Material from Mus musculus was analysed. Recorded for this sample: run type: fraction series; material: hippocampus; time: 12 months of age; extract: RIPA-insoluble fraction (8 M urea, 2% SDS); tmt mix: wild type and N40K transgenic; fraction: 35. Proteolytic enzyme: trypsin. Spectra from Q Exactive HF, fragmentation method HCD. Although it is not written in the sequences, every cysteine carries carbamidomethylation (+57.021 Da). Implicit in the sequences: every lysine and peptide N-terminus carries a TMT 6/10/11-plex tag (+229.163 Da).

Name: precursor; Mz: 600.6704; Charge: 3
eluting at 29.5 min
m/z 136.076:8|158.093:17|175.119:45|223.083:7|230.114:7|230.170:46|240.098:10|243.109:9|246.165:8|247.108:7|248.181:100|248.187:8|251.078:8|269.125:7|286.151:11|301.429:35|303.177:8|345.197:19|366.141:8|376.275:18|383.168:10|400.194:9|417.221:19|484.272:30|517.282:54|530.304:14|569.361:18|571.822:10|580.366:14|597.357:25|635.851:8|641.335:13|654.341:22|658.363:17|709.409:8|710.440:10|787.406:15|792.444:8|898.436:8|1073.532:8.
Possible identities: {"DRIIGTQEQLNQR": "99%"}
Modifications: only the fixed ones; Molecular formula: C72[13C]4H131N24[15N]O25; Monoisotopic mass: 1798.9852 Da; Explained intensity: 49%; Backbone bonds with an ion: 8 of 12; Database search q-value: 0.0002
What each peak is: {"230.17": "tag ion", "175.12": "y1", "484.27": "b2-NH3", "597.36": "b3-NH3", "417.22": "y3", "345.20": "b1", "658.36": "y5", "158.09": "y1-NH3", "787.41": "y6", "530.30": "y4", "641.34": "y5-NH3", "286.15": "y2-NH3", "571.82": "b8++", "710.44": "b4-NH3", "400.19": "y3-NH3", "243.11": "internal NQ", "303.18": "y2", "635.85": "b9++", "1073.53": "y9", "898.44": "y7-NH3", "230.11": "internal TQ"}